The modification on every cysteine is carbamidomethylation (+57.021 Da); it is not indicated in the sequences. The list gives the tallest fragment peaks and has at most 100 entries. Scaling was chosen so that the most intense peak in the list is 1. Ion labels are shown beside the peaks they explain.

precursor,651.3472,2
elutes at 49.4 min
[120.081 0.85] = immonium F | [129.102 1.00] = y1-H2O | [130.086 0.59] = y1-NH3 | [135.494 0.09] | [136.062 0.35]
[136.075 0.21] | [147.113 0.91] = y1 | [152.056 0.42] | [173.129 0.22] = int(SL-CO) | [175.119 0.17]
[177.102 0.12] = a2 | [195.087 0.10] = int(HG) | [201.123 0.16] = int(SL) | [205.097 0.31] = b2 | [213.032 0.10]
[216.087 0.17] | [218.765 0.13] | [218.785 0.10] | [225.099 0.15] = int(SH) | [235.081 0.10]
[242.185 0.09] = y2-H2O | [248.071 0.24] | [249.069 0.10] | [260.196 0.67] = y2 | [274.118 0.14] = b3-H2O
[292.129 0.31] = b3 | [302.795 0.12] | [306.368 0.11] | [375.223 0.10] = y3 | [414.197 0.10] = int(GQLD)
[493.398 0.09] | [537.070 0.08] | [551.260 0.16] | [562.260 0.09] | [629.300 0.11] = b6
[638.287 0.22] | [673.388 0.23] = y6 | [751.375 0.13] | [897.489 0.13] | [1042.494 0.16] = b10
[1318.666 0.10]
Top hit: FGSLSHGQLDIK
Probability: 0.99
Modified residues: none; Molecular formula: C58H92N16O18; Mass error: +1.8 ppm; Explained intensity: 65%; Bond coverage: 6 of 11; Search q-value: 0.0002; Species: Proteus mirabilis; Measured neutral mass: 1300.680 Da; Order not fixed by the main ion series: F1-G2, L4-H6, G7-L9

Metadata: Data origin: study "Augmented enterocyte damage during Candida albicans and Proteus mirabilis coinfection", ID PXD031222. Species listed for the study: Candida albicans and Proteus mirabilis HI4320. Conditions of this sample: strain: HI4320; medium: KBM cell culture medium; treatment: none (unconditioned medium); time: 5 h. Proteolytic enzyme: trypsin. Spectra from Q Exactive HF.